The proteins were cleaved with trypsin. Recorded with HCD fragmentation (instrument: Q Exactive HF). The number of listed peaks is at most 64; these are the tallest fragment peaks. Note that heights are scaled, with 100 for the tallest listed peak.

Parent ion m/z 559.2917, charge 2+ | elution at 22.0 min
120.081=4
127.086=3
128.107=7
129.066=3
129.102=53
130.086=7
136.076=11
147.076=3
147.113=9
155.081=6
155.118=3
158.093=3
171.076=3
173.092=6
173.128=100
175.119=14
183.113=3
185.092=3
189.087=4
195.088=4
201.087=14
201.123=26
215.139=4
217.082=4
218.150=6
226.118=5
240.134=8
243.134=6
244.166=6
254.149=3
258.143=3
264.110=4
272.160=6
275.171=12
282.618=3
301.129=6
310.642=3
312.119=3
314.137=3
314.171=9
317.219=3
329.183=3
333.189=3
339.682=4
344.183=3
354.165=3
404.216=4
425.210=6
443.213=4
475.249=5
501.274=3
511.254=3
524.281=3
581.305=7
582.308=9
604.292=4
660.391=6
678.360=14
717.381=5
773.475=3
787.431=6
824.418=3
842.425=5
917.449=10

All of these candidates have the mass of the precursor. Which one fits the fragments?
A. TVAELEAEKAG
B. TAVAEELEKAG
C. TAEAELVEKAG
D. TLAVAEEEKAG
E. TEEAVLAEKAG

A; TVAELEAEKAG. b and y ions matched to peaks: 9 for A, 5 for B, 4 for C, 4 for D and 4 for E.

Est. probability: 99%
Interpreted peaks: [(129.066, "y2-H2O+"), (147.076, "y2+"), (173.128, "a2+"), (183.113, "b2-H2O+"), (201.123, "b2+"), (244.166, "a3+"), (254.149, "b3-H2O+"), (258.143, "y3-NH3+"), (272.160, "b3+"), (275.171, "y3+"), (314.171, "AEL internal"), (329.183, "AEK internal"), (404.216, "y4+"), (443.213, "AELE internal"), (475.249, "y5+"), (604.292, "y6+"), (717.381, "y7+"), (917.449, "y9+")]